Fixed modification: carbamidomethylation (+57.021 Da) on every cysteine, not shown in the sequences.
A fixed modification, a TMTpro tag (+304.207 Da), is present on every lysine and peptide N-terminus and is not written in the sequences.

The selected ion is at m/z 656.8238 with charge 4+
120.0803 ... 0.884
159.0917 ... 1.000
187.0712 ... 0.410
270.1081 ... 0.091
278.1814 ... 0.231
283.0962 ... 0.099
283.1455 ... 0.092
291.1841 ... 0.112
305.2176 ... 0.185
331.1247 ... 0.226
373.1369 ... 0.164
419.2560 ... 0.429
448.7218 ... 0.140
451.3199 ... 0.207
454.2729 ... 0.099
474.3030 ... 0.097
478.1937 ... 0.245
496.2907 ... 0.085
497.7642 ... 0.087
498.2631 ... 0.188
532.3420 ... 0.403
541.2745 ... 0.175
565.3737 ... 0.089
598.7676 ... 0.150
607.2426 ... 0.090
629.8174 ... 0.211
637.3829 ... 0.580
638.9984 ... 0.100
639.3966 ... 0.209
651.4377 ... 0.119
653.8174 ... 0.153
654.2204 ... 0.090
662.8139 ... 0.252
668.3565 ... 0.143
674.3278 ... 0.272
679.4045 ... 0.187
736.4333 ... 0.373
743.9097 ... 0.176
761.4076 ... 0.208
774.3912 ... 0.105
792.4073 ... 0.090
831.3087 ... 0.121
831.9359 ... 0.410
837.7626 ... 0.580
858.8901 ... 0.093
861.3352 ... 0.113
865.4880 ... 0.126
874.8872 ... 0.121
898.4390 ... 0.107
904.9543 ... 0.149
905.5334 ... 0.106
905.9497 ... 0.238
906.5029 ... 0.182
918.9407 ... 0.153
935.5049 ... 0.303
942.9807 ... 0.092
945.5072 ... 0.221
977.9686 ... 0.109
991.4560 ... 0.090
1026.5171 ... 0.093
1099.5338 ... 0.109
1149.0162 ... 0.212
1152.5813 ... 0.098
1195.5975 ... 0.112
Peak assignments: 451.32 -> y1 | 637.38 -> y3 | 419.26 -> b1 | 532.34 -> b2 | 679.40 -> b3 | 736.43 -> b4 | 865.49 -> b5 | 1195.60 -> b8 | 331.12 -> internal ESN | 478.19 -> internal SNEF | 120.08 -> immonium F | 159.09 -> immonium W
Proposed sequence: NIFGEESNEFTNDWGEK (prob. 99%)
PTMs: only the fixed ones
Chemical formula: C104[13C]14H172N24[15N]4O39
Precursor error: -1.0 ppm
Cleavages seen: 8 of 16
Protein: Inositol polyphosphate 1-phosphatase (INPP1, P49441)
Protein positions: 75-91
Species: Homo sapiens
Neutral mass: 2623.266 Da
Order not shown by the fragments: E6-N8, E9-W14, G15-E16

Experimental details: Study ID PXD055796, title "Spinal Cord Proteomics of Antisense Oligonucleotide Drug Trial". Source species: Homo sapiens. Sample conditions: run type: fraction series; material: spinal cord tissue; extract: high-pH reversed-phase peptide fraction; fraction: 62. For digestion, trypsin was used. Which instrument and fragmentation? Orbitrap Astral and HCD.